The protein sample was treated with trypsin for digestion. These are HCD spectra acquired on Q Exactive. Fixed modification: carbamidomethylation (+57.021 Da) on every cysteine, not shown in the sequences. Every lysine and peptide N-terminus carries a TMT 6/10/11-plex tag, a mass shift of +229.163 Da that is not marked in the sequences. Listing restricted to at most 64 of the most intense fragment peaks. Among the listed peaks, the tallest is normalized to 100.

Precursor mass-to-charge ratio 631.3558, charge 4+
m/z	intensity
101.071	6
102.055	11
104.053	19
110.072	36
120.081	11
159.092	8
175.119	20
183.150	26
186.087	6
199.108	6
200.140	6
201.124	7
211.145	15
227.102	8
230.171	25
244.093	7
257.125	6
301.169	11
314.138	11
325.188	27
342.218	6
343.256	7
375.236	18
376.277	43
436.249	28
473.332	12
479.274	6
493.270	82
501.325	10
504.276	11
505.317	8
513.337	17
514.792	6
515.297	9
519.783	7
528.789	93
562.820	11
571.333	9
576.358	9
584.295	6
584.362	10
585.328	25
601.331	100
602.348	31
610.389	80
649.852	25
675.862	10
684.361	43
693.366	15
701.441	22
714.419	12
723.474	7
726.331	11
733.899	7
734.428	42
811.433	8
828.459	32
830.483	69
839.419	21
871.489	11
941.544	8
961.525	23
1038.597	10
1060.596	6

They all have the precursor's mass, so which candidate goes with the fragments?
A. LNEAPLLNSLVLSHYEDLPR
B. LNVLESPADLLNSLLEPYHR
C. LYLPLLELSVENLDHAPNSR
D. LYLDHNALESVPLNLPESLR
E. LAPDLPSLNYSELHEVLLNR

Candidate D: LYLDHNALESVPLNLPESLR.

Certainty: very high
Peaks accounted for: 601.331 y5, 528.789 b7 2+, 493.270 b6 2+, 684.361 b10-H2O 2+, 734.428 b4, 110.072 imm. H, 828.459 y7, 436.249 b5 2+, 325.188 int(PLN), 183.150 int(PL-CO), 230.171 intact tag, 585.328 b8 2+, 649.852 b9 2+, 175.119 y1, 375.236 y3, 211.145 int(PL), 693.366 b10 2+, 714.419 y6, 102.055 imm. E, 504.276 y4, 871.489 b5, 301.169 y5 2+, 314.138 int(PES), 1038.597 y9, 227.102 int(PE), 941.544 y8, 811.433 y7-NH3, 519.783 b7-H2O 2+, 733.899 b11-H2O 2+, 201.124 int(SL), 343.256 b1, 186.087 int(NA), 199.108 int(PE-CO)